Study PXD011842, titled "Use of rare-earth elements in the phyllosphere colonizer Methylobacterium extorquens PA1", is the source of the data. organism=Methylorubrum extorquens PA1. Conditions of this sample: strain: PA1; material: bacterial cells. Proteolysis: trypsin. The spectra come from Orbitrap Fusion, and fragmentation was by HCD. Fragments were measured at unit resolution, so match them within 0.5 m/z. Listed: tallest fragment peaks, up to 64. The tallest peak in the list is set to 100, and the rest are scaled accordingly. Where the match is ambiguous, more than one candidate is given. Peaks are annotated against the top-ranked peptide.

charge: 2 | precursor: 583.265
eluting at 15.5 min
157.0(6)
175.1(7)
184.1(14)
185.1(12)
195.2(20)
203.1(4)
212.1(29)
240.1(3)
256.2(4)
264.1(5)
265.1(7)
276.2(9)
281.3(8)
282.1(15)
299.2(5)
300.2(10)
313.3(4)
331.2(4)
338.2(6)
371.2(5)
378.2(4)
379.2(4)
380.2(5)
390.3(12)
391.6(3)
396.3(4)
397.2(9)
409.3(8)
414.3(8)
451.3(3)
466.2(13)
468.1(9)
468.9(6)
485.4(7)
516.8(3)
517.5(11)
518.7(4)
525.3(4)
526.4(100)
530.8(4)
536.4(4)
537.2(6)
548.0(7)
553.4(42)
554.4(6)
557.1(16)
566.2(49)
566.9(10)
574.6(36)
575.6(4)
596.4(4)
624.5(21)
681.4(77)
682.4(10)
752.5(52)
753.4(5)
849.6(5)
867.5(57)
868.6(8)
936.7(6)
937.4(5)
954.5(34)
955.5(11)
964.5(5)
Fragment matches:
| m/z | ion |
|---|---|
| 175.1 | y1 |
| 184.1 | a2 |
| 195.2 | b2-NH3 |
| 212.1 | b2 |
| 276.2 | y2 |
| 281.3 | b3-H2O |
| 282.1 | b3-NH3 |
| 299.2 | b3 |
| 390.3 | y3 |
| 396.3 | b4-H2O |
| 397.2 | b4-NH3 |
| 414.3 | b4 |
| 485.4 | b5 |
| 517.5 | y10-H2O++ |
| 525.3 | b6-NH3 |
| 526.4 | y10++ |
| 536.4 | y4-NH3 |
| 553.4 | y4 |
| 554.4 | y4 iso1 |
| 574.6 | precursor-H2O++ |
| 596.4 | b7-NH3 |
| 624.5 | y5 |
| 681.4 | y6 |
| 682.4 | y6 iso1 |
| 752.5 | y7 |
| 753.4 | y7 iso1 |
| 849.6 | y8-H2O |
| 867.5 | y8 |
| 868.6 | y8 iso1 |
| 936.7 | y9-H2O |
| 954.5 | y9 |
| 955.5 | y9 iso1 |
Candidate: NPSDAGAYNTR (prob. 99%)
Formula: C47H72N16O19
Theoretical neutral mass: 1164.5160 Da
Matched intensity: 73%
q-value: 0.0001
Observed mass: 1164.515 Da
Order not shown by the fragments: none